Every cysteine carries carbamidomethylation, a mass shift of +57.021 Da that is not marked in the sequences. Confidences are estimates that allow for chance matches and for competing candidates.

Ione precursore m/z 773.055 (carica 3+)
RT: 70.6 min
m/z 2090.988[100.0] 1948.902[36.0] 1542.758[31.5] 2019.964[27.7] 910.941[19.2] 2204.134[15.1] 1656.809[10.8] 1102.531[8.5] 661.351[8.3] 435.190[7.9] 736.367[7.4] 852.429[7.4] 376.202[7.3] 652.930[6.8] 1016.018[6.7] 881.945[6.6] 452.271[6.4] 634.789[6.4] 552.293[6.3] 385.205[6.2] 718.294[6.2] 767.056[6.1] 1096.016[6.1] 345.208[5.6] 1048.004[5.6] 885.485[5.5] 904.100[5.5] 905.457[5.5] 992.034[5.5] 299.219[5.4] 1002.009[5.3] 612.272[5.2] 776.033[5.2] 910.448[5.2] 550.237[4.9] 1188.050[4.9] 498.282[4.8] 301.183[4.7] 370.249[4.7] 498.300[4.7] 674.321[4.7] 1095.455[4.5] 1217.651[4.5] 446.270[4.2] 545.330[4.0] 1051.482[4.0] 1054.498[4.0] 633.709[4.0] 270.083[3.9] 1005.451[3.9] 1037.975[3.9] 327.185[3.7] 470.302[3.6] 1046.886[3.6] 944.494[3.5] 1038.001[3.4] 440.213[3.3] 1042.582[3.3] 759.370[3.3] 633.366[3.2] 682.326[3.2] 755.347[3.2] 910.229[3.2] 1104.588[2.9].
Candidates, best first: {"LIAAEYNPDLDCHFLVTPTK": "high, 90%"}
Mods: only the fixed ones
Formula: C105H161N25O32S
Calculated mass: 2316.1460 Da
Intensity explained: 50%
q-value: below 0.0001
Protein: Methylmalonyl-CoA mutase-like protein (Fjoh_0013, A5FP20)
Protein positions: 251-270
Taxon: Flavobacterium johnsoniae
Observed mass: 2316.143 Da
Order taken from the database: P8-L15, V16-T17, P18-K20
Peaks accounted for: 345.21 y3; 545.33 y5; 1542.76 y13; 1656.81 y14; 910.45 y15 2+; 1948.90 y16; 2019.96 y17; 2090.99 y18; 1102.53 y19 2+; 498.30 b5; 661.35 b6; 633.37 a6; 767.06 parent-H2O 3+; 435.19 internal AAEY; 440.21 internal NPDL

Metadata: The sample derives from Flavobacterium johnsoniae. Sample conditions: medium: CYE medium. The peptides result from digestion with trypsin. Instrument for these spectra: timsTOF Pro.